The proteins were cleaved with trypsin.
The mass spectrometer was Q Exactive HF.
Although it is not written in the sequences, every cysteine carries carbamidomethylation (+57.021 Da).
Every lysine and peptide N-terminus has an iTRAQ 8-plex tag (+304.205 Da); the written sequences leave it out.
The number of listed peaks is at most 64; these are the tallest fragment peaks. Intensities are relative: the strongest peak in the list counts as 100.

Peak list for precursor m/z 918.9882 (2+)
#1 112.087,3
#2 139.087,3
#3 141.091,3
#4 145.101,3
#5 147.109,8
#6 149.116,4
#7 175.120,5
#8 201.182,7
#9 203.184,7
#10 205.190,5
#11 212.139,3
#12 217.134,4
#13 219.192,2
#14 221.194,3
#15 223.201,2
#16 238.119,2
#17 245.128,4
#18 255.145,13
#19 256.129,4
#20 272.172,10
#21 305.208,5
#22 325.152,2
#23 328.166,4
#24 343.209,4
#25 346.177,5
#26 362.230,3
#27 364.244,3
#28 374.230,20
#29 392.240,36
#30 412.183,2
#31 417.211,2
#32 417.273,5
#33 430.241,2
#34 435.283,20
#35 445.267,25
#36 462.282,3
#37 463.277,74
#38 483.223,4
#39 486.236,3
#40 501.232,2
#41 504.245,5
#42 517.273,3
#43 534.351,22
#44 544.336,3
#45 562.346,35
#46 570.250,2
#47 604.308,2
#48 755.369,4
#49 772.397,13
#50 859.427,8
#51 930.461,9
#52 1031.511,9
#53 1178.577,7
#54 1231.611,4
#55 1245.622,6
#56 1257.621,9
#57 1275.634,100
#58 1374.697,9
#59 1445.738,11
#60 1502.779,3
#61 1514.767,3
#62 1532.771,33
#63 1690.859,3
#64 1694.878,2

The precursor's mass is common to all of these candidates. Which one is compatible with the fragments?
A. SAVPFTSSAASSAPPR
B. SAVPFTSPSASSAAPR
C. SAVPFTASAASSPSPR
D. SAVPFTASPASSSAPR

D

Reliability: 99%
Peak annotations:
| m/z | ion |
|---|---|
| 1275.634 | y13 |
| 463.277 | b2 |
| 392.240 | b1 |
| 562.346 | b3 |
| 445.267 | b2-H2O |
| 534.351 | a3 |
| 435.283 | a2 |
| 255.145 | y2-NH3 |
| 772.397 | y8 |
| 1445.738 | y15 |
| 272.172 | y2 |
| 1257.621 | y13-H2O |
| 1374.697 | y14 |
| 1031.511 | y11 |
| 930.461 | y10 |
| 859.427 | y9 |
| 1178.577 | y12 |
| 175.120 | y1 |
| 346.177 | int. PFT |
| 504.245 | int. PFTAS |
| 217.134 | int. PF-CO |
| 245.128 | int. PF |
| 755.369 | y8-NH3 |
| 256.129 | int. ASP |
| 328.166 | int. PFT-H2O |
| 343.209 | y3 |
| 364.244 | a1 |
| 112.087 | imm. R-NH3 |
| 544.336 | b3-H2O |
| 517.273 | y5 |
| 430.241 | y4 |
| 604.308 | y6 |
| 238.119 | int. ASP-H2O |
| 501.232 | int. PASSSA |
| 417.211 | int. PFTA |